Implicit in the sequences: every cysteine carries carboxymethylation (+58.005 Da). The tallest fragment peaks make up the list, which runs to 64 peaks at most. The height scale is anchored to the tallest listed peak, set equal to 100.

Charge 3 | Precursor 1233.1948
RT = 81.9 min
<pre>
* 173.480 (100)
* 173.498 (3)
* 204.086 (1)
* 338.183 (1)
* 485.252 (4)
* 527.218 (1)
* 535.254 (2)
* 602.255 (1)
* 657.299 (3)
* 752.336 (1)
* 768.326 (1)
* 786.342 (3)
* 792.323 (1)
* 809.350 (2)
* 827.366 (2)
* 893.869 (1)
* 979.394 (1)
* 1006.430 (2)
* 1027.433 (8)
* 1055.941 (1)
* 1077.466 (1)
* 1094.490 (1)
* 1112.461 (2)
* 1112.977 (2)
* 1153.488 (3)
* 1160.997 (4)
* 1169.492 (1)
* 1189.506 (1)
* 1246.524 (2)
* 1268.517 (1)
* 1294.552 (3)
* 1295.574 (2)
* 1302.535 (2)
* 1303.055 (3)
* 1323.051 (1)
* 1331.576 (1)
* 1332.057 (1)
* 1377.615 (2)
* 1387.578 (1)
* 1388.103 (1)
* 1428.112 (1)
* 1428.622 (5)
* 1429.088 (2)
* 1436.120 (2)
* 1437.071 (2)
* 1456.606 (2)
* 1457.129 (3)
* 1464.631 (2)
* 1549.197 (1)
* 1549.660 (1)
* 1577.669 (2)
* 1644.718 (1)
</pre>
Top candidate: GSQGSQGPAGPP[+15.9949]GP[+15.9949]P[+15.9949]GPP[+15.9949]GPP[+15.9949]GPSGGGYDFGYEGDFYR [doubtful]
Matched peaks:
y(2) 338.183
y(3) 485.252
b(6)-H2O 527.218
int(P[+15.9949]GPP[+15.9949]GP) 535.254
b(7) 602.255
y(5) 657.299
b(9)-H2O 752.336
y(6)-H2O 768.326
y(6) 786.342
b(10)-H2O 809.350
b(10) 827.366
y(16)^2+ 893.869
y(8) 1006.430
y(19)^2+ 1027.433
y(20)^2+ 1055.941
b(13)-NH3 1077.466
b(13) 1094.490
y(21)^2+ 1112.461
y(9) 1153.488
y(22)^2+ 1160.997
y(23)^2+ 1189.506
y(10) 1268.517
y(25)^2+ 1302.535
b(16) 1377.615
y(27)^2+ 1387.578
y(28)^2+ 1436.120
y(29)^2+ 1464.631
b(19) 1644.718

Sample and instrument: Sample from Sus scrofa. Sample details: material: small intestinal submucosa; treatment: decellularized (commercial). The enzyme used for digestion was trypsin. Tandem mass spectra were obtained on Orbitrap Fusion.